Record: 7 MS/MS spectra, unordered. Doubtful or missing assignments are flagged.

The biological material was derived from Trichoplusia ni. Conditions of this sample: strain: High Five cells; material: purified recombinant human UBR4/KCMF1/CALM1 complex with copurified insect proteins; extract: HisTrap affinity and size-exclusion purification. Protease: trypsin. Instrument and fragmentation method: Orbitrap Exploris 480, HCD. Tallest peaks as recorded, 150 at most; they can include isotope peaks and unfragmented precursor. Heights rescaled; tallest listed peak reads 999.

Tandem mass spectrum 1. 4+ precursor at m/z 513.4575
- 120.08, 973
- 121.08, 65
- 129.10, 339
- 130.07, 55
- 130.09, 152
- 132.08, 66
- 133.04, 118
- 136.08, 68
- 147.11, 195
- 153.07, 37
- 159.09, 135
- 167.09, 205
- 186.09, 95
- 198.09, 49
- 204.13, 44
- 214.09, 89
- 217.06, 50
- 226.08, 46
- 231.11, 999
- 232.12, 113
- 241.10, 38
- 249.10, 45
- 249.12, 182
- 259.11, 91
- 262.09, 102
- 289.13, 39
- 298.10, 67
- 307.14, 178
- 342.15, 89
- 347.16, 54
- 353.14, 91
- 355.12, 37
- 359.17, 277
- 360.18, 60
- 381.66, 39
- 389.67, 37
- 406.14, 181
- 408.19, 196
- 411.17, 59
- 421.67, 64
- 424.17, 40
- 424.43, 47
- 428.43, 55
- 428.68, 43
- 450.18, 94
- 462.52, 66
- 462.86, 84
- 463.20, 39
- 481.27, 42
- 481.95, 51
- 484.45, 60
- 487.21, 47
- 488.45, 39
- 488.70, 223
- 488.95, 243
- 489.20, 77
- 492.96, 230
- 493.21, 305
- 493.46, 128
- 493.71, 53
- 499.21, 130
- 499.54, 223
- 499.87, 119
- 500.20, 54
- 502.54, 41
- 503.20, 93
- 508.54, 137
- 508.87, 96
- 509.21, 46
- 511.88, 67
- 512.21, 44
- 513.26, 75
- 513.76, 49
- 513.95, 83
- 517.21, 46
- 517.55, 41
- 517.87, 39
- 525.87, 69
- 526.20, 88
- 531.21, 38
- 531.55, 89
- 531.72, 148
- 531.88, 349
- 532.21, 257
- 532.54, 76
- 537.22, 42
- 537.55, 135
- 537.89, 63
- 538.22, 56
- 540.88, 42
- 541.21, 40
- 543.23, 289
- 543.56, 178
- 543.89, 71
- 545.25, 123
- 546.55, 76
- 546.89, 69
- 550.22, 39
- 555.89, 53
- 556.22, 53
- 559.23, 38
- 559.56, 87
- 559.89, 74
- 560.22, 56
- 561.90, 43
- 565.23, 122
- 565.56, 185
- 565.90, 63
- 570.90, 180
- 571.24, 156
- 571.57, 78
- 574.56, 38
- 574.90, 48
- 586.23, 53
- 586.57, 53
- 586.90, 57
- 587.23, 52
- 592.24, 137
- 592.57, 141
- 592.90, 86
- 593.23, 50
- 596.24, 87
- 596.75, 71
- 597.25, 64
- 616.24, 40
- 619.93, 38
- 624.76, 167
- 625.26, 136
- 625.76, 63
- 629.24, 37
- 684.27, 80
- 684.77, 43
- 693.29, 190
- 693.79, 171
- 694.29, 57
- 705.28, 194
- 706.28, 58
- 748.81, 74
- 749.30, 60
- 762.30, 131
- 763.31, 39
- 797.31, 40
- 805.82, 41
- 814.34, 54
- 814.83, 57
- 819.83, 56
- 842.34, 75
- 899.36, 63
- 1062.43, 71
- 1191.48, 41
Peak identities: y1 at 147.11, y2 at 307.14, y3 at 408.19, y4 at 545.25, y5 at 705.28, y5++ at 353.14, y6 at 899.36, y6++ at 450.18, y7 at 1062.43, y7++ at 531.72, y8++ at 624.76, y9++ at 693.29, y9+++ at 462.52, y11++ at 814.34, y11+++ at 543.23, y12+++ at 592.24, y1-H2O at 129.10, y1-NH3 at 130.09, y2-H2O at 289.13, y8-NH3++ at 616.24, y9-H2O++ at 684.27, y10-NH3++ at 748.81, y11-NH3++ at 805.82, b2-H2O at 259.11, b3-H2O at 406.14, a2 at 249.12, internal-HWY at 487.21, Imm-F at 120.08, Imm-C(cam) at 133.04, Imm-Y at 136.08, Imm-W at 159.09, Imm-F isotope at 121.08, y9+++ isotope at 462.86, y9+++ 2nd isotope at 463.20, y11+++ isotope at 543.56, y11+++ 2nd isotope at 543.89, y12+++ isotope at 592.57, y12+++ 2nd isotope at 592.90, y12+++ 3rd isotope at 593.23, y8++ isotope at 625.26, y8++ 2nd isotope at 625.76, y9++ isotope at 693.79, y9++ 2nd isotope at 694.29, y5 isotope at 706.28, y11++ isotope at 814.83
Putative peptide: EFM[Oxidation]NQHWYH[Carbamidomethyl]C[Carbamidomethyl]HTC[Carbamidomethyl]K
Posterior probability: 55%
Alternative assignments: EFM[Oxidation]NQH[Carbamidomethyl]WYHC[Carbamidomethyl]HTC[Carbamidomethyl]K, 15%
Localization is not certain.
Observed mass: 2049.801 Da

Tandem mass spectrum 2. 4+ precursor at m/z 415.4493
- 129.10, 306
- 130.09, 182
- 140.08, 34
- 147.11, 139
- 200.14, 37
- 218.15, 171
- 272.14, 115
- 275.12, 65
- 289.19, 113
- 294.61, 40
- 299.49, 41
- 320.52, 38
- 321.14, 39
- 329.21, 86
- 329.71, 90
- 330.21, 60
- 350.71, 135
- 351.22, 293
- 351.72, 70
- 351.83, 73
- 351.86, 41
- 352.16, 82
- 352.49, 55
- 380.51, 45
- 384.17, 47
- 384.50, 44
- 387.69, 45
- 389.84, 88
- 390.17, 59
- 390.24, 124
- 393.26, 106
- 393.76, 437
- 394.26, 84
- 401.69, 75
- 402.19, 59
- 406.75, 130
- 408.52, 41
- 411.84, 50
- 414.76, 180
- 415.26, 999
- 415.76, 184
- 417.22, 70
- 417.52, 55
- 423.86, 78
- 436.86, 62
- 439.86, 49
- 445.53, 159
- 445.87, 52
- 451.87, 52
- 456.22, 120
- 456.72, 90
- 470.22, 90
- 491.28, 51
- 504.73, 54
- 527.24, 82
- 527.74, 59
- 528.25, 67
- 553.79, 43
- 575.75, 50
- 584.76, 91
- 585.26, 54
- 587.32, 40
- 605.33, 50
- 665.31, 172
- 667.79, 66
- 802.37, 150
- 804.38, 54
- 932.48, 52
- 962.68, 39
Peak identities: y1 at 147.11, y2 at 218.15, y3 at 289.19, y4 at 390.24, y5 at 491.28, y6 at 605.33, b2 at 272.14, b4 at 528.25, b5 at 665.31, b6 at 802.37, b6++ at 401.69, b7++ at 470.22, b8++ at 527.74, b8+++ at 352.16, b9++ at 584.76, b10+++ at 423.86, y1-H2O at 129.10, y1-NH3 at 130.09, y2-H2O at 200.14, y6-H2O at 587.32, b9-H2O++ at 575.75, b8+++ isotope at 352.49, b6++ isotope at 402.19, b9++ isotope at 585.26
Putative peptide: RDQQHHHN[Deamidated]NTTAAK
Posterior probability: 90%
Alternative assignments: RDQQHHHNN[Deamidated]TTAAK, 10%
Localization is not certain.
Calculated monoisotopic mass: 1657.7669 Da
Intensity explained: 34%
Protein match: Ankyrin repeat domain-containing protein 17 isoform X1 (LOC113496677, A0A7E5VUF2)
Species: Trichoplusia ni
Observed mass: 1657.768 Da

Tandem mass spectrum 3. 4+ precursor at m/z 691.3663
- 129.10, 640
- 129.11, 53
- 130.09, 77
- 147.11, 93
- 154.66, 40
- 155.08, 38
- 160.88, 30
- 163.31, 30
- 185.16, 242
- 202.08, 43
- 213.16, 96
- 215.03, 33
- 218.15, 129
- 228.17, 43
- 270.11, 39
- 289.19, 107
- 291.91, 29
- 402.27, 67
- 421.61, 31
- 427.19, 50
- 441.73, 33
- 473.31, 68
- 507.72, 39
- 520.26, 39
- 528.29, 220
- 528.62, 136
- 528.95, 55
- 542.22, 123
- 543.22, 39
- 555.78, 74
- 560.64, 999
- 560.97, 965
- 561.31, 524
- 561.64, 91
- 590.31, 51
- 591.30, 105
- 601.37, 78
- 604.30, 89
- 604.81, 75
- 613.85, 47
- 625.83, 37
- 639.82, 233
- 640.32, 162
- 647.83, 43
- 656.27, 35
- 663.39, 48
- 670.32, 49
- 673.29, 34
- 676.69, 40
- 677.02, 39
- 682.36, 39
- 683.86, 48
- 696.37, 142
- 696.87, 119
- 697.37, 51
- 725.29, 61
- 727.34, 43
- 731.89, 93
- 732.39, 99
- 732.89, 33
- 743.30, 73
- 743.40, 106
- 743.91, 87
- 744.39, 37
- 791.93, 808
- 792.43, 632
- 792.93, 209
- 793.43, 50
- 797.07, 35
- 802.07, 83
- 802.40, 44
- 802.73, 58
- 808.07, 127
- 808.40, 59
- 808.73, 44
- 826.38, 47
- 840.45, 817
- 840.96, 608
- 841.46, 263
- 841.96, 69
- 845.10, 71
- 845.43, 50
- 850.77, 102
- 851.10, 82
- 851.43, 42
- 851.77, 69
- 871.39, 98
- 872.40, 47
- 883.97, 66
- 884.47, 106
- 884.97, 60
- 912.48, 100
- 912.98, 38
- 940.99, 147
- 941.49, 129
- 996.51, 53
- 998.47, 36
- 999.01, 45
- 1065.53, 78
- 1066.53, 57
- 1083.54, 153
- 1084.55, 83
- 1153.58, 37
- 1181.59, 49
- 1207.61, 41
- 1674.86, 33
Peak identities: y1 at 147.11, y2 at 218.15, y3 at 289.19, y4 at 402.27, y5 at 473.31, y7 at 601.37, y15++ at 613.85, y16++ at 663.39, y17++ at 743.40, y18++ at 791.93, y18+++ at 528.29, y19++ at 840.45, y19+++ at 560.64, y20++ at 883.97, y21++ at 912.48, y22++ at 940.99, y28+++ at 808.07, y29+++ at 850.77, b2 at 213.16, b9++ at 441.73, b11 at 996.51, b12 at 1083.54, y1-H2O at 129.10, y1-NH3 at 130.09, b12-H2O at 1065.53, a2 at 185.16, internal-PG at 155.08, internal-SN at 202.08, internal-VK at 228.17, internal-PGASN at 427.19, internal-PGASNN[Deamidated] at 542.22, y18+++ isotope at 528.62, y18+++ 2nd isotope at 528.95, internal-PGASNN[Deamidated] isotope at 543.22, y19+++ isotope at 560.97, y19+++ 2nd isotope at 561.31, y19+++ 3rd isotope at 561.64, y17++ isotope at 743.91, y18++ isotope at 792.43, y18++ 2nd isotope at 792.93, y18++ 3rd isotope at 793.43, y28+++ isotope at 808.40, y28+++ 2nd isotope at 808.73, y19++ isotope at 840.96, y19++ 2nd isotope at 841.46, y19++ 3rd isotope at 841.96, y29+++ isotope at 851.10, y20++ isotope at 884.47, y20++ 2nd isotope at 884.97, y21++ isotope at 912.98, y22++ isotope at 941.49, b12-H2O isotope at 1066.53, b12 isotope at 1084.55
Putative peptide: LVKPGASNN[Deamidated]GGSPPC[Carbamidomethyl]VVRGGAGGAGAALAAK
Posterior probability: 80%
Alternative assignments: LVKPGASN[Deamidated]NGGSPPC[Carbamidomethyl]VVRGGAGGAGAALAAK, 15%
Localization is not certain.
Protein match: Ataxin-2-like protein (LOC113495904, A0A7E5VQT9)
Species: Trichoplusia ni
Observed mass: 2761.436 Da

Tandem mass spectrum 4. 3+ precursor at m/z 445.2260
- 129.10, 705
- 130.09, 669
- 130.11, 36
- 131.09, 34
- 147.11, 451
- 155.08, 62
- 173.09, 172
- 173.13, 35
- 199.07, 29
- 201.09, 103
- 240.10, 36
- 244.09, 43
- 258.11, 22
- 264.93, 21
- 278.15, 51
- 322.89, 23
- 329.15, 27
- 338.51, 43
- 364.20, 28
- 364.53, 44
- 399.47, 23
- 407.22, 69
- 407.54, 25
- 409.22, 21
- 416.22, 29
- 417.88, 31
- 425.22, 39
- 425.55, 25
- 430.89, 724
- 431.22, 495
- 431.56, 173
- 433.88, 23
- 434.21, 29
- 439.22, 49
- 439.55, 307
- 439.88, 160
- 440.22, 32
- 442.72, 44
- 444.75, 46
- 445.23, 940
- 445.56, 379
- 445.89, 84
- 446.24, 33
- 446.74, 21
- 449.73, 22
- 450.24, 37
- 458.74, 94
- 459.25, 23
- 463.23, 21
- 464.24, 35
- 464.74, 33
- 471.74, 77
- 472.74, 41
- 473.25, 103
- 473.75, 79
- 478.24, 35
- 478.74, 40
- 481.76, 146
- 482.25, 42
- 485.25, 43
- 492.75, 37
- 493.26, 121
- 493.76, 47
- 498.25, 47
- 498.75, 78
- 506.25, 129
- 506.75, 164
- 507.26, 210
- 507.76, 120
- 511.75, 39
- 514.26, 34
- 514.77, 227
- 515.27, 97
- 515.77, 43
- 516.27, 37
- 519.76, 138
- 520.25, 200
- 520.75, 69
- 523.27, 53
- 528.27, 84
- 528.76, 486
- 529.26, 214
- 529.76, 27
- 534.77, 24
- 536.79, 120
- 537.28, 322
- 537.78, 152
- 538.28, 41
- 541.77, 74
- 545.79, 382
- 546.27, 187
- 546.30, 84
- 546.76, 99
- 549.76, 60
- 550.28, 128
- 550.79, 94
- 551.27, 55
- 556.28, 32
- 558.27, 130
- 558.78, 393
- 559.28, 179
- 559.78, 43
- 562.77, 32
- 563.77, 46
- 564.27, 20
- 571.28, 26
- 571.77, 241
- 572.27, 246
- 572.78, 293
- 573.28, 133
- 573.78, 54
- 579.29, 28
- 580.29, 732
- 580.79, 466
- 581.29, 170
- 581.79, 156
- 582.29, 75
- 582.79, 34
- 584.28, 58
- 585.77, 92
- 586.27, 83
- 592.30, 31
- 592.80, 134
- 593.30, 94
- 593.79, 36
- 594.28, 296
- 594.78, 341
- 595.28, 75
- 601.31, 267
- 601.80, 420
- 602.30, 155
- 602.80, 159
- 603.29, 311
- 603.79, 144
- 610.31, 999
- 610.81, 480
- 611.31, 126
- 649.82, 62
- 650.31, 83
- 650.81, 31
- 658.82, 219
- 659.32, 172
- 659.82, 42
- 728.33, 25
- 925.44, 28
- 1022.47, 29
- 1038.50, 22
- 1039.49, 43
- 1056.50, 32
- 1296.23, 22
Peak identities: y1 at 147.11, y2 at 278.15, y4 at 450.24, y8++ at 481.76, y9++ at 545.79, y9+++ at 364.20, y10++ at 610.31, b2 at 244.09, b6 at 728.33, b7++ at 442.72, b8++ at 478.24, b9++ at 528.76, b10++ at 594.28, y1-H2O at 129.10, y1-NH3 at 130.09, y8-NH3++ at 473.25, y9-H2O++ at 536.79, y9-NH3++ at 537.28, y10-H2O++ at 601.31, y10-NH3++ at 601.80, b7-NH3++ at 434.21, b9-H2O at 1038.50, b9-NH3 at 1039.49, b9-H2O++ at 519.76, b9-NH3++ at 520.25, b10-NH3++ at 585.77, parent-H2O+++ at 439.22, parent-NH3+++ at 439.55, parent+++ at 445.23, internal-AT-H2O at 155.08, internal-AT at 173.09, internal-EQ-H2O at 240.10, internal-EQ at 258.11, internal-EQA at 329.15, internal-EQAR at 485.25, y1-H2O isotope at 130.11, y1-NH3 isotope at 131.09, parent-NH3+++ isotope at 439.88, parent-NH3+++ 2nd isotope at 440.22, parent+++ isotope at 445.56, parent+++ 2nd isotope at 445.89, y8-NH3++ isotope at 473.75, b8++ isotope at 478.74, b9-NH3++ isotope at 520.75, b9++ isotope at 529.26, y9-NH3++ isotope at 537.78, y9-NH3++ 2nd isotope at 538.28, y9++ isotope at 546.30, b10-NH3++ isotope at 586.27, b10++ isotope at 594.78, b10++ 2nd isotope at 595.28, y10-NH3++ isotope at 602.30, y10++ isotope at 610.81, y10++ 2nd isotope at 611.31
Putative peptide: [Carbamyl]-AEQARERATMK
Posterior probability: 90%
Calculated monoisotopic mass: 1332.6568 Da
Intensity explained: 51%
Protein match: Rab GTPase-binding effector protein 1 isoform X1 (LOC113502180, A0A7E5WFD3)
Species: Trichoplusia ni
Observed mass: 1332.656 Da

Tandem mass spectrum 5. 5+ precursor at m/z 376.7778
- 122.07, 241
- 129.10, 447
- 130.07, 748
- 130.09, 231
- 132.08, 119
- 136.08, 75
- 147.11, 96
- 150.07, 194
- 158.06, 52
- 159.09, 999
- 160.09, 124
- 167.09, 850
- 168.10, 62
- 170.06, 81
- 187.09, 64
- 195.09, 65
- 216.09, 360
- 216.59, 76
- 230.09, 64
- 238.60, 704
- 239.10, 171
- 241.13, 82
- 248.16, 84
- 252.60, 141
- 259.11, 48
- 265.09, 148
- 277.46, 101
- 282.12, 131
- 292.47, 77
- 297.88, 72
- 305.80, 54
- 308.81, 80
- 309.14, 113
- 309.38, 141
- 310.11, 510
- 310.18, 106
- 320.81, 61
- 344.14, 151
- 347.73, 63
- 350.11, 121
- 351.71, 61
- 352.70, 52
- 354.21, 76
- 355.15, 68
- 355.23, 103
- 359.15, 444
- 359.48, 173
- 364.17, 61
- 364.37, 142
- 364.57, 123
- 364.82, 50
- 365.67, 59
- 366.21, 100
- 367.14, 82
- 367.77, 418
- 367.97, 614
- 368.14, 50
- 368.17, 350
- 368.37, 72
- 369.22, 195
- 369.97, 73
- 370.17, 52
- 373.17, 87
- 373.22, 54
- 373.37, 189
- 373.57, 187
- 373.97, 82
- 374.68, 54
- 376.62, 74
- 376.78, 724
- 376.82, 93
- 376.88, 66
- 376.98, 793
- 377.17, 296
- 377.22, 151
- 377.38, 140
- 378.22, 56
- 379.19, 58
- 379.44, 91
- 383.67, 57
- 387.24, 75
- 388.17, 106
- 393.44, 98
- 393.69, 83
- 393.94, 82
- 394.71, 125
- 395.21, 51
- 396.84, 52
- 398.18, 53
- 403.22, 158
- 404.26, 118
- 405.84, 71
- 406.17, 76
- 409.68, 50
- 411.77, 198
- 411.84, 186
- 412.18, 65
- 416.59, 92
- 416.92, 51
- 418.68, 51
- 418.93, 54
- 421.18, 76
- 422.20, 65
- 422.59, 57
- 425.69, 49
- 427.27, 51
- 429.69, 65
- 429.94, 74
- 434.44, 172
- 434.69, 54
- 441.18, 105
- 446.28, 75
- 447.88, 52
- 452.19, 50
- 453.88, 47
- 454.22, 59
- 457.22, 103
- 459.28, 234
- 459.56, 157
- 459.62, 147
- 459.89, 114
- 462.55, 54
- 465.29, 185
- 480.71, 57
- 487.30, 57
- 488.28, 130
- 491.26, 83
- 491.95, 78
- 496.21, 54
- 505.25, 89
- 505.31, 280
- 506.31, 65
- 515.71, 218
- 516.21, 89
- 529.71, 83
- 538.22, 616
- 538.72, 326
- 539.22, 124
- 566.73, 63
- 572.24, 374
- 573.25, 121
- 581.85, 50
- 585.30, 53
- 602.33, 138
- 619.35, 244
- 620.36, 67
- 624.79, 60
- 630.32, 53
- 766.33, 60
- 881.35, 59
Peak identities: y1 at 147.11, y2 at 248.16, y3 at 404.26, y4 at 505.31, y5 at 619.35, y5++ at 310.18, y6++ at 403.22, y11+++ at 459.56, y12+++ at 505.25, b1 at 195.09, b2 at 310.11, b3 at 367.14, b4++ at 252.60, b6++ at 388.17, b6+++ at 259.11, b7++ at 452.19, b8++ at 480.71, b8+++ at 320.81, b9++ at 538.22, b9+++ at 359.15, b10+++ at 421.18, y1-H2O at 129.10, y1-NH3 at 130.09, y3-NH3 at 387.24, y4-H2O at 487.30, y4-NH3 at 488.28, y5-NH3 at 602.33, y6-NH3++ at 394.71, b9-NH3++ at 529.71, a1 at 167.09, a2 at 282.12, parent-H2O^5 at 373.17, parent-NH3^5 at 373.37, parent^5 at 376.78, internal-DRQG at 457.22, Imm-W at 159.09, Imm-W isotope at 160.09, a1 isotope at 168.10, b9+++ isotope at 359.48, parent-NH3^5 isotope at 373.57, parent^5 isotope at 376.98, parent^5 2nd isotope at 377.17, parent^5 3rd isotope at 377.38, y6-NH3++ isotope at 395.21, y11+++ isotope at 459.89, y4 isotope at 506.31, b9++ isotope at 538.72, b9++ 2nd isotope at 539.22, y5 isotope at 620.36
Putative peptide: [Carbamidomethyl]-HDGHDRQGDWNTRTK
Posterior probability: 60%
Alternative assignments: H[Carbamidomethyl]DGHDRQGDWNTRTK, 25%
Localization is not certain.
Protein match: La-related protein 1-like (LOC113508673, A0A7E5X2W4)
Species: Trichoplusia ni
Observed mass: 1878.853 Da

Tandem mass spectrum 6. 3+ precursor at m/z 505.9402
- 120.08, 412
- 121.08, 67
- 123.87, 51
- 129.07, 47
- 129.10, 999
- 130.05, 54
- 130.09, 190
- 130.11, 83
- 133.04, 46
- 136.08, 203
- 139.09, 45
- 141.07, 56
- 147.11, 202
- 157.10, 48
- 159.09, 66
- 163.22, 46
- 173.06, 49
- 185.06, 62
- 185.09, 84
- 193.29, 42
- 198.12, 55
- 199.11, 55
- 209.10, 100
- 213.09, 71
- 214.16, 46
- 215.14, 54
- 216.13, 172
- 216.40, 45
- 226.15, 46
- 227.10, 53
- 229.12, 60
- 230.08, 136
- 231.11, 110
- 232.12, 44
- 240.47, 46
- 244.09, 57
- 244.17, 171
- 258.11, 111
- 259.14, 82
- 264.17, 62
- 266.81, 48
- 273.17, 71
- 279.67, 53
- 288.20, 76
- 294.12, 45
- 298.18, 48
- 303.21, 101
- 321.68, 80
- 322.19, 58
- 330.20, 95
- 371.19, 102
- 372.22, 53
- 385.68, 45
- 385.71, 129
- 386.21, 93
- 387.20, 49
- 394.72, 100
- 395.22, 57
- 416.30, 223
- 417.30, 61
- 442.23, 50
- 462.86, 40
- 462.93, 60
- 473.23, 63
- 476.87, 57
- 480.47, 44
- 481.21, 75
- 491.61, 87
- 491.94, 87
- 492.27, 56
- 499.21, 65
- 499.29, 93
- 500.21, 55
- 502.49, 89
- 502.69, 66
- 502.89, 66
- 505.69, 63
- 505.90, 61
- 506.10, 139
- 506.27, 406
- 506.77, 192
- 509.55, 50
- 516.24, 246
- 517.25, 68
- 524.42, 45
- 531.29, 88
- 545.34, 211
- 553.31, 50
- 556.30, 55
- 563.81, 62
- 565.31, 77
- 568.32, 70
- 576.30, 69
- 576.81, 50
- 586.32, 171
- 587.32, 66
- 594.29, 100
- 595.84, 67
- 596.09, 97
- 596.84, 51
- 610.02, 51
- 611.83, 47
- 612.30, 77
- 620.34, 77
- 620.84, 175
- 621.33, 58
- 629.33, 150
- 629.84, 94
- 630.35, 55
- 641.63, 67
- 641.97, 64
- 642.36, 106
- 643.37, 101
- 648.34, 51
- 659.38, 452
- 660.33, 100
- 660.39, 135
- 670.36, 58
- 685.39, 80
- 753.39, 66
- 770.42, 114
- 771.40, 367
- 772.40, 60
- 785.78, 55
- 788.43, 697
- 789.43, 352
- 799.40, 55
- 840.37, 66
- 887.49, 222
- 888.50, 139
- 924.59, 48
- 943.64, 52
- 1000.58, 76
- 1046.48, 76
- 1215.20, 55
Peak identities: y1 at 147.11, y2 at 303.21, y3 at 416.30, y4 at 545.34, y4++ at 273.17, y5 at 659.38, y5++ at 330.20, y6 at 788.43, y6++ at 394.72, y7 at 887.49, y8 at 1000.58, y9++ at 565.31, b2 at 259.14, b3 at 387.20, b4 at 516.24, b5 at 629.33, y1-H2O at 129.10, y1-NH3 at 130.09, y4-H2O++ at 264.17, y5-NH3 at 642.36, y5-NH3++ at 321.68, y6-H2O at 770.42, y6-NH3 at 771.40, y6-H2O++ at 385.71, y10-H2O++ at 620.34, y10-NH3++ at 620.84, b4-NH3 at 499.21, b5-NH3 at 612.30, internal-VE at 229.12, internal-EN at 244.09, internal-QE at 258.11, internal-QEL at 371.19, internal-KQEL at 499.29, y1-H2O isotope at 130.11, y5-NH3++ isotope at 322.19, y6-H2O++ isotope at 386.21, y6++ isotope at 395.22, y3 isotope at 417.30, b4 isotope at 517.25, y10-NH3++ isotope at 621.33, y5 isotope at 660.39, y6-NH3 isotope at 772.40, y6 isotope at 789.43, y7 isotope at 888.50
Putative peptide: [Carbamyl]-SKQELVENEIRK
Posterior probability: 65%
Observed mass: 1514.799 Da

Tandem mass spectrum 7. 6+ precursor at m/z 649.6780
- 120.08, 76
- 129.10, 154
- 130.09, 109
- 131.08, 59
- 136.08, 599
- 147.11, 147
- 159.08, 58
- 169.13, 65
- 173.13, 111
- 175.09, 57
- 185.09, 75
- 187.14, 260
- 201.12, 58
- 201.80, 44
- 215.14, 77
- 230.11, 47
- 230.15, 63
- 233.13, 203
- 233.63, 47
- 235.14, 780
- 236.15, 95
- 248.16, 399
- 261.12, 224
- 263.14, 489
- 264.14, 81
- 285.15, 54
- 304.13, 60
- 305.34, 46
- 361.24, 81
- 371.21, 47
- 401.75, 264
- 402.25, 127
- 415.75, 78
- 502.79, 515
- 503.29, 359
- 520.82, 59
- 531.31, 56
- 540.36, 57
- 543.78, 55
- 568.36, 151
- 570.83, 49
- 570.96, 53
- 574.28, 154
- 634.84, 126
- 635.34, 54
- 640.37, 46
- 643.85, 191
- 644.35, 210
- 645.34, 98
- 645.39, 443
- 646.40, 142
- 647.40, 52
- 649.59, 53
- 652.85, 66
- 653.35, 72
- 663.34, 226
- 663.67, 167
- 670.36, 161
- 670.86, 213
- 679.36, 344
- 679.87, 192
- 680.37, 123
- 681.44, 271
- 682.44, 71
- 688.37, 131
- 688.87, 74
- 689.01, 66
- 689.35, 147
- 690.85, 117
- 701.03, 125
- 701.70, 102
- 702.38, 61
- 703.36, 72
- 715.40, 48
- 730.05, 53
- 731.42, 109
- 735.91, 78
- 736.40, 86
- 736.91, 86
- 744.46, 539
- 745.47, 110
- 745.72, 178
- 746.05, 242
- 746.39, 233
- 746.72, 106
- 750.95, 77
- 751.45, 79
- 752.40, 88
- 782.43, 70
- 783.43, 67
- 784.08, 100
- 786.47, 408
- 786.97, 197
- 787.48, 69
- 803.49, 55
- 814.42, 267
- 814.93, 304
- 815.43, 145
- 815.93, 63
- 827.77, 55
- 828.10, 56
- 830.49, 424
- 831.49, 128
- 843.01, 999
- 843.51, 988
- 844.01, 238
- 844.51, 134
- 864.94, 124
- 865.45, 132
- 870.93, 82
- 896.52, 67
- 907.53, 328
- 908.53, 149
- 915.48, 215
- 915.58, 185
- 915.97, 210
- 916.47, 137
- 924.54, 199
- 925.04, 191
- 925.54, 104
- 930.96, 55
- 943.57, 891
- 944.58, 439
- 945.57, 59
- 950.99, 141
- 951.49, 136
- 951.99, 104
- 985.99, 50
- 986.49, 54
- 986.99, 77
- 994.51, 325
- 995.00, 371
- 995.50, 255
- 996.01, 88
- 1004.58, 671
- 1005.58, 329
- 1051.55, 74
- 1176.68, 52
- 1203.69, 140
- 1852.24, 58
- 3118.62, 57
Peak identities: y1 at 147.11, y2 at 248.16, y5 at 574.28, y6 at 702.38, y13++ at 814.42, y14++ at 864.94, y15++ at 915.48, y16++ at 950.99, y17++ at 994.51, y17+++ at 663.34, y18+++ at 701.03, b2 at 230.11, b12++ at 652.85, b13++ at 688.37, y1-H2O at 129.10, y1-NH3 at 130.09, y2-H2O at 230.15, y17-NH3++ at 985.99, b10-H2O++ at 543.78, b12-H2O++ at 643.85, b12-NH3++ at 644.35, b13-H2O++ at 679.36, b14-H2O++ at 735.91, b14-NH3++ at 736.40, internal-MAT at 304.13, internal-PHYVR at 653.35, Imm-F at 120.08, Imm-Y at 136.08, y17+++ isotope at 663.67, b13-H2O++ isotope at 679.87, b13-H2O++ 2nd isotope at 680.37, b13++ isotope at 688.87, b14-NH3++ isotope at 736.91, y13++ isotope at 814.93, y13++ 2nd isotope at 815.43, y13++ 3rd isotope at 815.93, y14++ isotope at 865.45, y15++ isotope at 915.97, y15++ 2nd isotope at 916.47, y16++ isotope at 951.49, y16++ 2nd isotope at 951.99, y17-NH3++ isotope at 986.49, y17-NH3++ 2nd isotope at 986.99, y17++ isotope at 995.00, y17++ 2nd isotope at 995.50, y17++ 3rd isotope at 996.01
Putative peptide: QTVGSQFRLSLSALMATLSATTPHYVRC[Carbamidomethyl]IKPNDTK at M+1
Posterior probability: 90%
Calculated monoisotopic mass: 3891.0135 Da
Intensity explained: 30%
Protein match: Unconventional myosin-Va isoform X1 (LOC113499869, A0A7E5W6V9)
Species: Trichoplusia ni
Observed mass: 3892.024 Da (M+1 peak)